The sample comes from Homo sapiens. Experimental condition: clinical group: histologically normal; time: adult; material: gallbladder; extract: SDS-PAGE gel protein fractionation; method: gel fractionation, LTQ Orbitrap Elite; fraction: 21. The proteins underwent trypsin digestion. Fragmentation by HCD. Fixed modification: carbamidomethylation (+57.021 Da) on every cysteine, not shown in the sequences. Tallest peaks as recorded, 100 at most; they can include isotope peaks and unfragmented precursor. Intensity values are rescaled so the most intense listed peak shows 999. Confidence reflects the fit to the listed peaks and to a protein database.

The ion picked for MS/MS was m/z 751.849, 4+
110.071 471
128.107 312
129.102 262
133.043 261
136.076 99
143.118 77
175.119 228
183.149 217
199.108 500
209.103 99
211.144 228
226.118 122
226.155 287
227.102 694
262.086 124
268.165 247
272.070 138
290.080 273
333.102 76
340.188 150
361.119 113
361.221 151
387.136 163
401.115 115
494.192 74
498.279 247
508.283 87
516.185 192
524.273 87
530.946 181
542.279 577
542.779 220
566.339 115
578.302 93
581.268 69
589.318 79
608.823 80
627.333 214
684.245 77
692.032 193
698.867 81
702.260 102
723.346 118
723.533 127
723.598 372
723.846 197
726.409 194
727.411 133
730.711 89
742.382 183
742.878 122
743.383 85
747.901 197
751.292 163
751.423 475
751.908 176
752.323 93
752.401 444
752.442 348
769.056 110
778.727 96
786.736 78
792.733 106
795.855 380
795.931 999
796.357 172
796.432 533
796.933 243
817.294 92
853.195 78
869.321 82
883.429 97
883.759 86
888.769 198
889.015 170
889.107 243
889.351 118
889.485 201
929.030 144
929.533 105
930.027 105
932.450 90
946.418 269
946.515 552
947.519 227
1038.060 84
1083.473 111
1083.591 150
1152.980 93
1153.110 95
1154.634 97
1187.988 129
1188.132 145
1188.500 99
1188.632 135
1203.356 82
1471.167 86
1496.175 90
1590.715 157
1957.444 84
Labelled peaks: 110.07 -> imm(H); 128.11 -> a1; 133.04 -> imm(C(cam)); 136.08 -> imm(Y); 175.12 -> y1; 361.22 -> y3; 498.28 -> y4; 530.95 -> y14^3+; 542.28 -> y9^2+; 542.78 -> y9^2+ iso1; 627.33 -> y5; 698.87 -> y12^2+; 726.41 -> y6; 727.41 -> y6 iso1
Proposed sequence: [Acetyl]-LPECEADDGCPKPPEIAHGYVEHSVR
Estimated confidence: 60%
Runners-up: n/a